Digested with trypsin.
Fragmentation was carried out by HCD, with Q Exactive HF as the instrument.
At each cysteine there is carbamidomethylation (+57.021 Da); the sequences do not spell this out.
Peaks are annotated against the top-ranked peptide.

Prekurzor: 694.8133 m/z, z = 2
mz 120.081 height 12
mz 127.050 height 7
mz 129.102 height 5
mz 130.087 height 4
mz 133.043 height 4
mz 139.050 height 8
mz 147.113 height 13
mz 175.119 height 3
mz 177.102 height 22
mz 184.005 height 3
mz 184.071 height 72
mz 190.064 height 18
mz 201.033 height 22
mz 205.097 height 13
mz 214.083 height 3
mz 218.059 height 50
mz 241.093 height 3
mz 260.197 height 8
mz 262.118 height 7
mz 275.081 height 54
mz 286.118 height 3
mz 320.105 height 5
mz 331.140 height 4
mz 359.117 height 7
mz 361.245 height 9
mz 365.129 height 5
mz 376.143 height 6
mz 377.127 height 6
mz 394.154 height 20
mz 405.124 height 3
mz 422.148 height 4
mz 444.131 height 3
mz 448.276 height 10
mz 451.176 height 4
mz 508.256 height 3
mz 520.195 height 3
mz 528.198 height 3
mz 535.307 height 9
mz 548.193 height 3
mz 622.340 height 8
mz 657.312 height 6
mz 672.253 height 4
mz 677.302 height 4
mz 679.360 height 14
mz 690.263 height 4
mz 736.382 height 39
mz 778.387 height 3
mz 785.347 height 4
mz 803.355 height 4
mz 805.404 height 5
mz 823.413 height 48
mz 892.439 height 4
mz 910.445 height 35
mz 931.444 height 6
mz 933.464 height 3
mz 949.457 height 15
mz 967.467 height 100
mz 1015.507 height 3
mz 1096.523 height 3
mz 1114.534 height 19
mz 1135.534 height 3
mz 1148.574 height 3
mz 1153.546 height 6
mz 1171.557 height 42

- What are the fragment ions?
  y1+ +K = 147.113; y2+ +I = 260.197; y3+ +T = 361.245; y4+ +S = 448.276; y5+ +S = 535.307; y6+ +S = 622.340; y7+ +G = 679.360; y8+ +G = 736.382; y9+ +S = 823.413; y10+ +S = 910.445; y11+ +G = 967.467; y12+ +F = 1114.534; y13+ +G = 1171.557; b2+ +GC = 218.059; b3+ +G = 275.081; b4+ +F = 422.148; y1-H2O+ = 129.102; y1-NH3+ = 130.087; y9-H2O+ = 805.404; y10-H2O+ = 892.439; y11-H2O+ = 949.457; y12-H2O+ = 1096.523; y13-H2O+ = 1153.546; b6-H2O+ = 548.193; a2+ = 190.064; a4+ = 394.154; internal GF-CO = 177.102; internal GF = 205.097; internal GFG = 262.118; internal CGF = 365.129; F immonium = 120.081; C(cam) immonium = 133.043

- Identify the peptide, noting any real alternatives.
  1) GCGFGSSGGSSSTIK, 0.99

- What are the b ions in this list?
  b2, b3 and b4.

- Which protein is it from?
  Keratin, type II cytoskeletal 59 kDa, component IV (P04260), residues 153 to 167 (not unique: other genes encoding it, 3).